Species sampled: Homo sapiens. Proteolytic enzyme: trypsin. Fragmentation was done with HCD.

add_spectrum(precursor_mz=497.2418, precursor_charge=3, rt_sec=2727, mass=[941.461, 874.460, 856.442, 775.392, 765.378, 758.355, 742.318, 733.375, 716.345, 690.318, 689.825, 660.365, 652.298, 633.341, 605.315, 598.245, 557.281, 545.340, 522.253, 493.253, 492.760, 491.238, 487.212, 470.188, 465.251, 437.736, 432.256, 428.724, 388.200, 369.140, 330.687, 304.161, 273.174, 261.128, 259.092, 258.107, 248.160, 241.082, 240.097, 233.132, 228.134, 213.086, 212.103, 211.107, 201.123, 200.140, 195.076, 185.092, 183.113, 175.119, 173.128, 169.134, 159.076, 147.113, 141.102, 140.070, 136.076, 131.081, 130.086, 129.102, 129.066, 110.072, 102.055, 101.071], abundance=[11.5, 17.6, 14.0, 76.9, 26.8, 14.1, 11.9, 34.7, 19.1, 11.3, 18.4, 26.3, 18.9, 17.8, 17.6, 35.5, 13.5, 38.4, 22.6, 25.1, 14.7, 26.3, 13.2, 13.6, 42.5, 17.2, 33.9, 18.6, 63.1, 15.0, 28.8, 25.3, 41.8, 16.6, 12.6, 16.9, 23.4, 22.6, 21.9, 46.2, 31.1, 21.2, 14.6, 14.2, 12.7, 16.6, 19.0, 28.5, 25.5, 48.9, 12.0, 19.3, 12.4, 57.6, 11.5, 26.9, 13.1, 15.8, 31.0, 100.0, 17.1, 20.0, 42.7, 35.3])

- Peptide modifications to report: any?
  Modified: yes (deamidation on N7).

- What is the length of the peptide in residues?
  12 residues in total.

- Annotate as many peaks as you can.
  a1 101.07 | imm E 102.06 | y1 175.12 | int. QV-CO 200.14 | b2-H2O 212.10 | b2-NH3 213.09 | int. QV 228.13 | int. EQ-H2O 240.10 | int. EE-H2O 241.08 | int. EQ 258.11 | int. EE 259.09 | y4++ 273.17 | y2 304.16 | y5++ 330.69 | y6++ 388.20 | y7-H2O++ 428.72 | y3 432.26 | y7++ 437.74 | b4-H2O 470.19 | precursor-H2O+++ 491.24 | y8-H2O++ 492.76 | y8-NH3++ 493.25 | y4 545.34 | y9-H2O++ 557.28 | b5-H2O 598.25 | y5 660.37 | y6 775.39 | y7-H2O 856.44 | y7 874.46

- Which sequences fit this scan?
  QTEEQVN[Deamidated]DLKER
P(correct): 99%

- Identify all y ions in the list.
  y1, y2, y3, y4, y5, y6 and y7.

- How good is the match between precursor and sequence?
  A theoretical m/z of 497.2425 puts the error at -1.4 ppm.

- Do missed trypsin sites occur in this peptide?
  Cleavage was missed after K10, for a total of 1.

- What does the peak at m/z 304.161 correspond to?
  m/z 304.161 is labelled y2, which refers to the last 2 residues (ER), charge 1+.